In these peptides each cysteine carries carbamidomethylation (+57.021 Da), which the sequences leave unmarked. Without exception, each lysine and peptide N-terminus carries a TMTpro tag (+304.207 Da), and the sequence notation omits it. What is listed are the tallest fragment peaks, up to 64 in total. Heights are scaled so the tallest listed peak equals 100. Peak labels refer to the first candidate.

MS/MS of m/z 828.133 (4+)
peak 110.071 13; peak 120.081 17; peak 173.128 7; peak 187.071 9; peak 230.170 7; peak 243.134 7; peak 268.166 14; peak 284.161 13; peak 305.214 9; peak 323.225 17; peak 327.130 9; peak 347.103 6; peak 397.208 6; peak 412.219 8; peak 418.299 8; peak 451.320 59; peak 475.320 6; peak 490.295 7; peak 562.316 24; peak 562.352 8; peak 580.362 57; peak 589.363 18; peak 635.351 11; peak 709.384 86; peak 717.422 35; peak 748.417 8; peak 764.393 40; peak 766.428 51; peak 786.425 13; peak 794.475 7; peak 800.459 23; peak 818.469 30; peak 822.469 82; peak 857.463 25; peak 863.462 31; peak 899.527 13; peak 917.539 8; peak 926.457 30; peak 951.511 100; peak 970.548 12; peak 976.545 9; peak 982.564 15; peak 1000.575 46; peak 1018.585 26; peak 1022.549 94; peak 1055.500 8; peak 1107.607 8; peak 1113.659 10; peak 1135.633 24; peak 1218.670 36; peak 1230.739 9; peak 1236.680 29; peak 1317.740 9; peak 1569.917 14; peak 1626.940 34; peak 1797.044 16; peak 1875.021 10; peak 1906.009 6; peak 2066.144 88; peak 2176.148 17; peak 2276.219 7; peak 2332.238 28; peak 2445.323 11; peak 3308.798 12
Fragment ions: 451.32 is y1; 580.36 is y2; 766.43 is y4; 926.46 is y5; 1055.50 is y6; 562.32 is b2; 709.38 is b3; 822.47 is b4; 951.51 is b5; 1022.55 is b6; 1135.63 is b7; 1236.68 is b8; 562.35 is y2-H2O; 748.42 is y4-H2O; 1218.67 is b8-H2O; 1317.74 is b9-H2O; 794.48 is a4; 187.07 is internal-GE; 243.13 is internal-IE; 347.10 is internal-ECG; 120.08 is F immonium; 305.21 is tag ion
Best match: EQFIEAITVSAGEDDDDDECGEEK
Chance of being right: 0.99
Modifications: only the fixed ones
Chemical formula: C125[13C]14H215N29[15N]4O57S
Matched intensity: 51%
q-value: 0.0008
Protein: Sodium/calcium exchanger 1 (Slc8a1, Q01728)
Residues: 744-767
Measured neutral mass: 3308.503 Da
Order not fixed by the main ion series: E1-Q2, V9-D18, G21-E22

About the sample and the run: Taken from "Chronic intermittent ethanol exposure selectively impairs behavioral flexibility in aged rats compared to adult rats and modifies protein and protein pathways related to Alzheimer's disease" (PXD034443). Biological source: Rattus norvegicus. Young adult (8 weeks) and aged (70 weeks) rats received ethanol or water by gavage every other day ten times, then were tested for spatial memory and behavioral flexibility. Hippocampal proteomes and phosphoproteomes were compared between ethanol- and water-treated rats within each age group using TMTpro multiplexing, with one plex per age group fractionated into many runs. Protein cleavage by trypsin. Acquisition instrument: Q Exactive HF.